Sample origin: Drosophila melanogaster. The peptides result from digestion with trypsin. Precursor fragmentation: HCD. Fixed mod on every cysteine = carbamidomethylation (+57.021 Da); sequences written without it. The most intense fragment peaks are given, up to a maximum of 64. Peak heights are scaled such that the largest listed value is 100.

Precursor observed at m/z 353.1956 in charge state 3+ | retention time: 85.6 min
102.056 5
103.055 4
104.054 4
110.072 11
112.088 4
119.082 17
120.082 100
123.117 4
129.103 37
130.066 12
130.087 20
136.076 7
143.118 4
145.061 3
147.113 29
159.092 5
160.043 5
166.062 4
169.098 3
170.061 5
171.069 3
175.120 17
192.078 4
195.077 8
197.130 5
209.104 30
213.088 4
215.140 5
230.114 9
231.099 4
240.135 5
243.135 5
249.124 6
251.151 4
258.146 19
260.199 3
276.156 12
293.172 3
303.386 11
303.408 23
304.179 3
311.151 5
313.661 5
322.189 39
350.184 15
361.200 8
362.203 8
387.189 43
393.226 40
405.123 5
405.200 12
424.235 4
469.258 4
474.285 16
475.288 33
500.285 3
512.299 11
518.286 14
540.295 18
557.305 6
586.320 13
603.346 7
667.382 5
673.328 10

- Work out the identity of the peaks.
  * 147.113 = y1 +K
* 276.156 = y2 +E
* 405.200 = y3 +E
* 518.286 = y4 +L
* 209.104 = b2 +AH
* 322.189 = b3 +L
* 393.226 = b4 +A
* 540.295 = b5 +F
* 129.103 = y1-H2O
* 130.087 = y1-NH3
* 258.146 = y2-H2O
* 387.189 = y3-H2O
* 304.179 = b3-H2O
* 512.299 = a5
* 215.140 = internal LE-CO
* 243.135 = internal LE
* 251.151 = internal HL
* 469.258 = internal HLAF
* 102.056 = imm. E
* 110.072 = imm. H
* 120.082 = imm. F

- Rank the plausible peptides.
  {"AHLAFLEEK": 0.99}

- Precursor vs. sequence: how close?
  Calculated m/z: 353.1941; error: +4.3 ppm.

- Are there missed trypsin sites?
  No missed cleavages.